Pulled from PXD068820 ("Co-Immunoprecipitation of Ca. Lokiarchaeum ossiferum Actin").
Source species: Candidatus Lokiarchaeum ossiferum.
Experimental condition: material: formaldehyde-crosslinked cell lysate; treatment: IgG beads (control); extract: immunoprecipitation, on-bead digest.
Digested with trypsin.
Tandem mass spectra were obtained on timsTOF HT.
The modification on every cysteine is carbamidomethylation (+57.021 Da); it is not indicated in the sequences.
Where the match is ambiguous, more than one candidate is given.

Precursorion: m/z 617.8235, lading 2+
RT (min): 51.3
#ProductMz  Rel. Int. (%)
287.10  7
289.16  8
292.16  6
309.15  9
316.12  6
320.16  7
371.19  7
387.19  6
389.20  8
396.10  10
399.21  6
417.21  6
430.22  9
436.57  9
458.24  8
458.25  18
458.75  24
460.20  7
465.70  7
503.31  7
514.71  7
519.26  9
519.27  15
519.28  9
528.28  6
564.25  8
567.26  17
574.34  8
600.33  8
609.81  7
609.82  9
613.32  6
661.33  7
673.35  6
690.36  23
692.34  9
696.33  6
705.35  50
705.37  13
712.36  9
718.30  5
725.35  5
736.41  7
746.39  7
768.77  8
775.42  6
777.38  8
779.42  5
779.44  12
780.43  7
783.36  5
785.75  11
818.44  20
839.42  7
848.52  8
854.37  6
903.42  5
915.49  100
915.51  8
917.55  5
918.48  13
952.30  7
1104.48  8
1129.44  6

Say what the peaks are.
m/z 289.16: y2 +NR
m/z 519.27: y4 +MV
m/z 705.35: y5 +W
m/z 818.44: y6 +L
m/z 915.49: y7 +P
m/z 458.25: y7^2
m/z 320.16: b3 +YGV
m/z 417.21: b4 +P
m/z 399.21: b4-H2O
m/z 292.16: a3

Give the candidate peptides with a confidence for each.
YGVPLWMVNR
Certainty: 0.99

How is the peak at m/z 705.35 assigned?
m/z 705.35 represents y5, namely the last 5 residues (WMVNR), charge 1+.

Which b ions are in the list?
b3 and b4.

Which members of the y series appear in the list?
y2, y4, y5, y6 and y7.